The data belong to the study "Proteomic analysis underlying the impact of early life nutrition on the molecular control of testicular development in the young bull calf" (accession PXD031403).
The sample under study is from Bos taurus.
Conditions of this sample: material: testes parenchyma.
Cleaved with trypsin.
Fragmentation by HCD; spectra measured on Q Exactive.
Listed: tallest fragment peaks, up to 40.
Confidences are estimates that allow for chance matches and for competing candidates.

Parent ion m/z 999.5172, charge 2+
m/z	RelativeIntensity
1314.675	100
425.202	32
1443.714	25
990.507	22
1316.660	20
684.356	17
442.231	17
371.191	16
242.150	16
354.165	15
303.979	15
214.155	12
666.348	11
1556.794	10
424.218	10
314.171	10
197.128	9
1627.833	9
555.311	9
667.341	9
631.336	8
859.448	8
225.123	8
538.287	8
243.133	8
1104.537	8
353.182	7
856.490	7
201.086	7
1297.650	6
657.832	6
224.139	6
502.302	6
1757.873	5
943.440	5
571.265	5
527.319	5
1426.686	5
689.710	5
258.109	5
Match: QLEALEPLNMEVENQIK - 0.99
Mods: none | Molecular formula: C86H144N22O30S | Matched intensity: 85% | Bonds covered: 10 of 16 | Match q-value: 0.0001 | Species: Bos taurus | Order not fixed by the main ion series: Q1-L2, P7-L8, E11-V12, N14-K17
Explained peaks:
502.30  y4
631.34  y5
859.45  y7
990.51  y8
1104.54  y9
1314.68  y11
657.83  y11²⁺
1443.71  y12
1556.79  y13
1627.83  y14
242.15  b2
371.19  b3
442.23  b4
555.31  b5
684.36  b6
1297.65  y11-NH3
1426.69  y12-NH3
224.14  b2-H2O
225.12  b2-NH3
353.18  b3-H2O
354.17  b3-NH3
424.22  b4-H2O
425.20  b4-NH3
538.29  b5-NH3
666.35  b6-H2O
667.34  b6-NH3
214.16  a2
527.32  a5
201.09  int(EA)
243.13  int(LE)
314.17  int(LEA)